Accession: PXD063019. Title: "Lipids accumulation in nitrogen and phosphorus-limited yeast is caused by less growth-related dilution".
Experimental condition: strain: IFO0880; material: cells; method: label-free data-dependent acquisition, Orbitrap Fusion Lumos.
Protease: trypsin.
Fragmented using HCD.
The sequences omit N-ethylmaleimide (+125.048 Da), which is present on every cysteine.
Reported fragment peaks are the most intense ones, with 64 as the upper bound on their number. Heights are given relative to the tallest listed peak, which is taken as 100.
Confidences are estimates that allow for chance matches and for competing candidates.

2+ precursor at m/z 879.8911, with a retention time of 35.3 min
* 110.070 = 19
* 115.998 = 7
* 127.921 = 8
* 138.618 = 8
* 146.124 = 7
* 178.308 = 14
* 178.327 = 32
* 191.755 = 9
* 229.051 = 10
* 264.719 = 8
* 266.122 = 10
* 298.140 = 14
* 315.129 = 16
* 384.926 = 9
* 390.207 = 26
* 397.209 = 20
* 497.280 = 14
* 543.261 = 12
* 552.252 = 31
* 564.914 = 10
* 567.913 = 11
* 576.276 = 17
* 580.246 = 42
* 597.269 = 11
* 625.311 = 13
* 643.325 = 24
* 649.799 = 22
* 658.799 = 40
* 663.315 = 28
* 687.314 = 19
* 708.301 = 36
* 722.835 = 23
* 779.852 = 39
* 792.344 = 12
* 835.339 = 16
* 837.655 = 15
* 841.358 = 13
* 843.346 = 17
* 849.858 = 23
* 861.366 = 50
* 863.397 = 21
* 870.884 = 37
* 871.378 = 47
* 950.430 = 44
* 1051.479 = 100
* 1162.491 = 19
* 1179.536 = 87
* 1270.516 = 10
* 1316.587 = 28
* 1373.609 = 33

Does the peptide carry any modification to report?
No modification to report.

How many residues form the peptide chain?
17 amino acid residues.

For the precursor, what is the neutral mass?
Applying (m/z − 1.00728) × 2 yields 1757.768 Da.

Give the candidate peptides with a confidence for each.
AENAGHQTSAESWGTGR
Confidence in the match: 99%

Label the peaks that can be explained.
y10	1051.479
y11	1179.536
precursor-NH3 2+	871.378
y9	950.430
b6	580.246
y12 2+	658.799
y15 2+	779.852
precursor-H2O 2+	870.884
b7	708.301
y13	1373.609
a6	552.252
y6	663.315
y12	1316.587
y4	390.207
y14 2+	722.835
y12-H2O 2+	649.799
y8	863.397
imm. H	110.070
y13 2+	687.314
b3	315.129
int(HQ)	266.122

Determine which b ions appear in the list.
b3, b6 and b7.

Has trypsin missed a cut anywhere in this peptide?
Missed cleavages: none.

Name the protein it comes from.
60S ribosomal protein l2 (Rt10032_c10g4331, A0A511KLF9, Rhodotorula toruloides), residues 57 to 73; number of other genes with the same peptide: 2.

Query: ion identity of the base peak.
m/z 1051.479, ion y10, the last 10 residues (TSAESWGTGR), charge 1+.